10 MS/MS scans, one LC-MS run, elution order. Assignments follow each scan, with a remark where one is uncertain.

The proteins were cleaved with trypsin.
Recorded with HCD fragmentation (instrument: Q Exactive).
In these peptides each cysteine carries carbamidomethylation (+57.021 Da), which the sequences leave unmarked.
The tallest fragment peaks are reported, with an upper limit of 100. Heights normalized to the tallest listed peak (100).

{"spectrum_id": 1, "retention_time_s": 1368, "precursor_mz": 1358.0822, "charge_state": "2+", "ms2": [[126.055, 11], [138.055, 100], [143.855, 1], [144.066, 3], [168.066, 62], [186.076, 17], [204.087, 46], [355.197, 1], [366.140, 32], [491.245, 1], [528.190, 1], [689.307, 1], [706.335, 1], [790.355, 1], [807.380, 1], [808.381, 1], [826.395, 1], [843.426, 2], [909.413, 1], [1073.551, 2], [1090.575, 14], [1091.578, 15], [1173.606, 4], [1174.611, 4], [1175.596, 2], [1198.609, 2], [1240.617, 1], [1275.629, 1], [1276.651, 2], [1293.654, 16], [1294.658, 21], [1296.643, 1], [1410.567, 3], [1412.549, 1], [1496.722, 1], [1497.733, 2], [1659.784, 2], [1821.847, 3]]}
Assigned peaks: 138.055: oxonium HexNAc fragment | 168.066: oxonium HexNAc-2H2O | 204.087: oxonium HexNAc | 366.140: oxonium HexHexNAc | 1294.658: Y1 isotope | 186.076: oxonium HexNAc-H2O | 1293.654: Y1 | 1091.578: Y0 isotope | 1090.575: Y0 | 144.066: oxonium HexNAc fragment | 843.426: b8 | 1497.733: Y2 isotope | 491.245: y4 | 790.355: y7-NH3 | 808.381: y7 isotope | 706.335: y6 | 1496.722: Y2 | 689.307: y6-NH3 | 807.380: y7 | 528.190: oxonium Hex2HexNAc | 826.395: b8-NH3
Proposed peptide: ALVTSQN(HexNAc4Hex5)ETK via the M+2 peak (90%)
Intensity explained: 89%

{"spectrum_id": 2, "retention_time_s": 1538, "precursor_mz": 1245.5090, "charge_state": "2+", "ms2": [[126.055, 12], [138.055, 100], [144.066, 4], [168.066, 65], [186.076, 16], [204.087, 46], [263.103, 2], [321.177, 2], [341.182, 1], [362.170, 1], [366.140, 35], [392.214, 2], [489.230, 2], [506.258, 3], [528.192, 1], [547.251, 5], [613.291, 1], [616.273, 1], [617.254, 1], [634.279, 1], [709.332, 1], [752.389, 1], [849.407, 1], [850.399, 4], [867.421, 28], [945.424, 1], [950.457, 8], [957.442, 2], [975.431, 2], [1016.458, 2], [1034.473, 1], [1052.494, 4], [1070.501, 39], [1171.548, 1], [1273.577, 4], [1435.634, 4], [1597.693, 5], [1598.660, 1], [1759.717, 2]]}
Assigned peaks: 138.055: oxonium HexNAc fragment | 168.066: oxonium HexNAc-2H2O | 204.087: oxonium HexNAc | 1070.501: Y1 | 366.140: oxonium HexHexNAc | 867.421: Y0 | 186.076: oxonium HexNAc-H2O | 547.251: b5 | 1597.693: Y4 | 1273.577: Y2 | 144.066: oxonium HexNAc fragment | 1435.634: Y3 | 506.258: y5 | 392.214: y4 | 263.103: b2 | 321.177: y3 | 489.230: y5-NH3 | 1759.717: Y5 | 634.279: b6 | 617.254: b6-NH3 | 528.192: oxonium Hex2HexNAc | 752.389: y7 | 362.170: b3 | 616.273: b6-H2O
Proposed peptide: DFVN(HexNAc4Hex5)ASSK (90%)
Intensity explained: 90%

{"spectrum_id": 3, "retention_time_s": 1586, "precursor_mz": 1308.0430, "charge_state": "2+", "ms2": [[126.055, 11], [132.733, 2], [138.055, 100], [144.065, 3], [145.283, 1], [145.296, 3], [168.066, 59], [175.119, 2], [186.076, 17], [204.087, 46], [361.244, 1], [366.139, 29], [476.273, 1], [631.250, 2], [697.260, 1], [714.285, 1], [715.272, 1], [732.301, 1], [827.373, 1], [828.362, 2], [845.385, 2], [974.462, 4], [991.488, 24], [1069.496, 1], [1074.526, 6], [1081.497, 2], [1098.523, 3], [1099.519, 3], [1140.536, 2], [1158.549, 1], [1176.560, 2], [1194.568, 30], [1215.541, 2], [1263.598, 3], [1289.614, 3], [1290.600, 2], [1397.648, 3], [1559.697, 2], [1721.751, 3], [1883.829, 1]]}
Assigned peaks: 138.055: oxonium HexNAc fragment | 168.066: oxonium HexNAc-2H2O | 204.087: oxonium HexNAc | 1194.568: Y1 | 366.139: oxonium HexHexNAc | 991.488: Y0 | 186.076: oxonium HexNAc-H2O | 1397.648: Y2 | 144.065: oxonium HexNAc fragment | 1721.751: Y4 | 1559.697: Y3 | 845.385: b8 | 631.250: b6 | 828.362: b8-NH3 | 715.272: b7-NH3 | 827.373: b8-H2O | 732.301: b7 | 476.273: y4 | 714.285: b7-H2O | 361.244: y3
Proposed peptide: LGACN(HexNAc4Hex5)DTLK via the M+1 peak (90%)
Intensity explained: 86%

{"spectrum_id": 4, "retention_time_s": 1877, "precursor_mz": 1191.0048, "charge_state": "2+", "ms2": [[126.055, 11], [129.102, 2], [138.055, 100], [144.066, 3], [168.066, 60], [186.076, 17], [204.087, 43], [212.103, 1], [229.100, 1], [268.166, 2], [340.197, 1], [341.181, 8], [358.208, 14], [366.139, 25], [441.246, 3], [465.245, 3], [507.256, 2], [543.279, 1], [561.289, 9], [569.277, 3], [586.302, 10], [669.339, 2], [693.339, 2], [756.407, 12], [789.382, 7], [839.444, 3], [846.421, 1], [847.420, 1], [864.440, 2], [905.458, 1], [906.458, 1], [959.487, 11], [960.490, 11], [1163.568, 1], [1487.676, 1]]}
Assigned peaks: 138.055: oxonium HexNAc fragment | 168.066: oxonium HexNAc-2H2O | 204.087: oxonium HexNAc | 366.139: oxonium HexHexNAc | 186.076: oxonium HexNAc-H2O | 358.208: y3 | 756.407: Y0 | 960.490: Y1 isotope | 959.487: Y1 | 586.302: y5 | 341.181: y3-NH3 | 144.066: oxonium HexNAc fragment | 569.277: y5-NH3 | 129.102: y1-H2O | 268.166: b3 | 340.197: y3-H2O | 212.103: PN internal | 229.100: PM internal
Proposed peptide: GIPMPN(HexNAc4Hex5)K via the M+2 peak (90%)
Intensity explained: 86%

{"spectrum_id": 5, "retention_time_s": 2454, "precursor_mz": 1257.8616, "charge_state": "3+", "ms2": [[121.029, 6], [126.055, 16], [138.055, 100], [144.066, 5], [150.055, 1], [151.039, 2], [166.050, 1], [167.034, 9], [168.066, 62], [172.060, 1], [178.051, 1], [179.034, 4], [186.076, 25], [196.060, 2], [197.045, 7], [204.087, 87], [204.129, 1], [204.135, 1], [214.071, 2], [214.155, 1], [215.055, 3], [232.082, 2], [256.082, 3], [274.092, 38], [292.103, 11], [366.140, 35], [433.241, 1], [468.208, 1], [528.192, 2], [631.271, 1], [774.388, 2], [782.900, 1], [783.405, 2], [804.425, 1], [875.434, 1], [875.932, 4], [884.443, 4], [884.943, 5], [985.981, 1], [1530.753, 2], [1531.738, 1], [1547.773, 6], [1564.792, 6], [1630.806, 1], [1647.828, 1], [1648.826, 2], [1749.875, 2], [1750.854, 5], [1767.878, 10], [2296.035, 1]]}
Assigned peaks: 138.055: oxonium HexNAc fragment | 204.087: oxonium HexNAc | 168.066: oxonium HexNAc-2H2O | 274.092: oxonium NeuAc-H2O | 366.140: oxonium HexHexNAc | 186.076: oxonium HexNAc-H2O | 292.103: oxonium NeuAc | 1767.878: Y1 | 1564.792: Y0 | 144.066: oxonium HexNAc fragment | 884.943: Y1^2+ isotope | 884.443: Y1^2+ | 528.192: oxonium Hex2HexNAc | 783.405: Y0^2+ isotope | 468.208: b4-NH3 | 214.155: a2 | 782.900: Y0^2+ | 985.981: Y2^2+ | 631.271: b5-NH3 | 433.241: y4 | 204.135: y2 | 804.425: y7
Proposed peptide: QINEYIEN(HexNAc4Hex5NeuAc2)KTQGK via the M+2 peak (90%)
Intensity explained: 82%

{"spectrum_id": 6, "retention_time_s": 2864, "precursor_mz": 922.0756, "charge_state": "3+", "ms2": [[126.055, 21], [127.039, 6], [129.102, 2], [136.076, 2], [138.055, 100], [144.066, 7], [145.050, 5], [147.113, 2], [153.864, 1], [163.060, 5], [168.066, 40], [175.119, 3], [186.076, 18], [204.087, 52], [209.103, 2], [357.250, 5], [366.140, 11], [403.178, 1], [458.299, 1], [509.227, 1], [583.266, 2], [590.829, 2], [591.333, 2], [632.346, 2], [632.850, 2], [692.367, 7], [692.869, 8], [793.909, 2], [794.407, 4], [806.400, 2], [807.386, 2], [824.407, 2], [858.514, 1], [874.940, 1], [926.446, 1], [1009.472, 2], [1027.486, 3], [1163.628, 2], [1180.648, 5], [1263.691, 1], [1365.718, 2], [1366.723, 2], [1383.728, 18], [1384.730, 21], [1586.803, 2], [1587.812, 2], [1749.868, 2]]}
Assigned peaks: 138.055: oxonium HexNAc fragment | 204.087: oxonium HexNAc | 168.066: oxonium HexNAc-2H2O | 1384.730: Y1 isotope | 186.076: oxonium HexNAc-H2O | 1383.728: Y1 | 366.140: oxonium HexHexNAc | 692.869: Y1^2+ isotope | 692.367: Y1^2+ | 144.066: oxonium HexNAc fragment | 357.250: y3 | 1180.648: Y0 | 794.407: Y2^2+ isotope | 591.333: Y0^2+ isotope | 1587.812: Y2 isotope | 147.113: y1 | 793.909: Y2^2+ | 209.103: b2 | 824.407: b7 | 807.386: b7-NH3 | 590.829: Y0^2+ | 1586.803: Y2 | 806.400: b7-H2O | 129.102: y1-H2O | 458.299: y4 | 858.514: y7 | 874.940: Y3^2+ | 509.227: b4
Proposed peptide: HAN(HexNAc3Hex6)WTLTPLK via the M+2 peak (90%)
Intensity explained: 83%

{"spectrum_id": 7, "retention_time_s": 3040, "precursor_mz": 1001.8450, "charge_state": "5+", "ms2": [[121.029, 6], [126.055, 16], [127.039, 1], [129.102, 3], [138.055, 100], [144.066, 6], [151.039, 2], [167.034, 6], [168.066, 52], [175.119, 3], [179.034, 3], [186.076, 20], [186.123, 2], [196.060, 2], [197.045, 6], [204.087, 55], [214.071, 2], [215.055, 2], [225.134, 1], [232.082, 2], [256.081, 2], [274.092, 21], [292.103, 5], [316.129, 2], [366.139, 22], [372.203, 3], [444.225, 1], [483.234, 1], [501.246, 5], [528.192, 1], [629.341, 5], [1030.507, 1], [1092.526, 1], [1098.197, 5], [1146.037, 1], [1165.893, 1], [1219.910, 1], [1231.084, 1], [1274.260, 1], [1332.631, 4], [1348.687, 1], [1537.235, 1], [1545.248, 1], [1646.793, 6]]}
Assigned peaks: 138.055: oxonium HexNAc fragment | 204.087: oxonium HexNAc | 168.066: oxonium HexNAc-2H2O | 366.139: oxonium HexHexNAc | 274.092: oxonium NeuAc-H2O | 186.076: oxonium HexNAc-H2O | 144.066: oxonium HexNAc fragment | 629.341: b5 | 292.103: oxonium NeuAc | 501.246: b4 | 1098.197: Y1^3+ | 175.119: y1 | 372.203: b3 | 316.129: WE internal | 186.123: b2 | 1165.893: Y2^3+ | 1545.248: Y0^2+ | 1030.507: Y0^3+ | 444.225: KWE internal | 1231.084: y21^2+ | 1219.910: Y3^3+ | 528.192: oxonium Hex2HexNAc | 483.234: b4-H2O
Proposed peptide: GKWEKPFEPENTKEEDFHVN(HexNAc4Hex5NeuAc1)ATTTVR via the M+2 peak (90%)
Intensity explained: 82%

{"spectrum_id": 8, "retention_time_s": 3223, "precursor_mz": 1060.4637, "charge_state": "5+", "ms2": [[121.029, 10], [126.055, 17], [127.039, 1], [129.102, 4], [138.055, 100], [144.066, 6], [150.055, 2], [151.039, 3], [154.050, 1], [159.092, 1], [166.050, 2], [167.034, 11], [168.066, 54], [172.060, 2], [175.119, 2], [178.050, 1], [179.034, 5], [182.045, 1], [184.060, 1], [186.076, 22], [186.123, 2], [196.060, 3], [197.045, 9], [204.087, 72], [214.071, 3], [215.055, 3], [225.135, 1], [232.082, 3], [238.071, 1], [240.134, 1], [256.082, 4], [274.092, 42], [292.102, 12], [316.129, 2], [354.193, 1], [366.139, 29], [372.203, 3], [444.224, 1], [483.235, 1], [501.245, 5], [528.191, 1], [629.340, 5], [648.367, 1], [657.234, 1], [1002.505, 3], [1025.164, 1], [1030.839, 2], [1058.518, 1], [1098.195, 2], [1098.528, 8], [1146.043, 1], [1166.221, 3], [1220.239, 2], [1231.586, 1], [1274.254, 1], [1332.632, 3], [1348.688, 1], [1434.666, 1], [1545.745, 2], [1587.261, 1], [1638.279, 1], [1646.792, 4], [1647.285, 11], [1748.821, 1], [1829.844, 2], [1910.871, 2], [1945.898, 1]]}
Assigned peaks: nothing assigned
Proposed peptide: no reliable match

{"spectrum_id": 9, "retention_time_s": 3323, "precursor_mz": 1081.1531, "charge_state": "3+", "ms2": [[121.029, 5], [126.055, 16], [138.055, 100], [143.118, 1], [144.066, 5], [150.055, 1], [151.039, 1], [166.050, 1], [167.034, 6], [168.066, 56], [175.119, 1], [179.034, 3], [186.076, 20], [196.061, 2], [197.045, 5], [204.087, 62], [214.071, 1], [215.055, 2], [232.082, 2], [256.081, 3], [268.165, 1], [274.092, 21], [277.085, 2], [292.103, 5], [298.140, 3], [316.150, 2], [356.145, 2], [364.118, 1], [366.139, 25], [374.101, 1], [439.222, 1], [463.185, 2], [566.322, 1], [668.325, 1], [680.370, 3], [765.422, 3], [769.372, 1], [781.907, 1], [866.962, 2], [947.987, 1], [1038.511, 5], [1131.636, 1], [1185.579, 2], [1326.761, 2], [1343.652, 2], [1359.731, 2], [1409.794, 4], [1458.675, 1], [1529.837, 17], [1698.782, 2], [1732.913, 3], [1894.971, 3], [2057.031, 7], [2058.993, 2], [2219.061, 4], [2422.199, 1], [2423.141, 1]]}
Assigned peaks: nothing assigned
Proposed peptide: unassigned

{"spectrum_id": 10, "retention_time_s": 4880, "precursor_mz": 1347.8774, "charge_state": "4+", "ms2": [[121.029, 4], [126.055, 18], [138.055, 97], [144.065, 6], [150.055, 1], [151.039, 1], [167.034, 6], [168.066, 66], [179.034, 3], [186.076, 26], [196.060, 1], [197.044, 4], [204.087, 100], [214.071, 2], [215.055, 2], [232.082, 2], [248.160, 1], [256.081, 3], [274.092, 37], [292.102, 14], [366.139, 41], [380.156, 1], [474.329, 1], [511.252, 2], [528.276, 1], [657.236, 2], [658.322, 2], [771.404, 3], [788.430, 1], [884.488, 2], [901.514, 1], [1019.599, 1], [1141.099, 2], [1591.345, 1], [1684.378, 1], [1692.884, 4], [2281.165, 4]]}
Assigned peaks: 204.087: oxonium HexNAc | 138.055: oxonium HexNAc fragment | 168.066: oxonium HexNAc-2H2O | 366.139: oxonium HexHexNAc | 274.092: oxonium NeuAc-H2O | 186.076: oxonium HexNAc-H2O | 292.102: oxonium NeuAc | 144.065: oxonium HexNAc fragment | 1692.884: Y1^2+ | 771.404: b8-NH3 | 884.488: b9-NH3 | 511.252: b6-NH3 | 1141.099: y20^2+ | 658.322: b7-NH3 | 657.236: oxonium HexHexNAcNeuAc | 901.514: b9 | 1019.599: y9 | 248.160: y2 | 474.329: y4 | 788.430: b8 | 1591.345: Y0^2+ | 528.276: b6
Proposed peptide: GN(HexNAc4Hex5NeuAc2)ATALFLLPDEGKLQHLEDTLTTELITK via the M+2 peak (90%)
Intensity explained: 89%